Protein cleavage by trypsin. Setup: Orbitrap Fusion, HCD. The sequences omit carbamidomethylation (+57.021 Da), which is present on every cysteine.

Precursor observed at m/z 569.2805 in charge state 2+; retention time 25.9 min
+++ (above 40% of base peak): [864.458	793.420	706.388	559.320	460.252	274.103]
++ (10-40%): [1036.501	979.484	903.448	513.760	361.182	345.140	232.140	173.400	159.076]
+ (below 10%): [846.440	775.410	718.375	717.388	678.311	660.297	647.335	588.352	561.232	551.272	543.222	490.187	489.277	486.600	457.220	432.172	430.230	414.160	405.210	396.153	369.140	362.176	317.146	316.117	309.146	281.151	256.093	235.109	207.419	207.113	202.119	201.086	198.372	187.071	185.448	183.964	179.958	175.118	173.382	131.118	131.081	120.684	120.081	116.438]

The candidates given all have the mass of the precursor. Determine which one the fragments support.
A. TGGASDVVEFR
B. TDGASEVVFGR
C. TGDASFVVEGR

Option C, TGDASFVVEGR. Matched b and y ions per candidate: 4 for A, 10 for B and 15 for C.

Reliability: 99%
Marked peaks: imm(F) = 120.081, a2 = 131.081, b2 = 159.076, y1 = 175.118, internal-DA = 187.071, internal-SF-CO = 207.113, y2 = 232.140, internal-SF = 235.109, b3-H2O = 256.093, b3 = 274.103, a4 = 317.146, b4 = 345.140, y3 = 361.182, b5-H2O = 414.160, b5 = 432.172, y4 = 460.252, y5 = 559.320, b6-H2O = 561.232, b7-H2O = 660.297, b7 = 678.311, y6 = 706.388, y7-H2O = 775.410, y7 = 793.420, y8-H2O = 846.440, y8 = 864.458, y9 = 979.484, y10 = 1036.501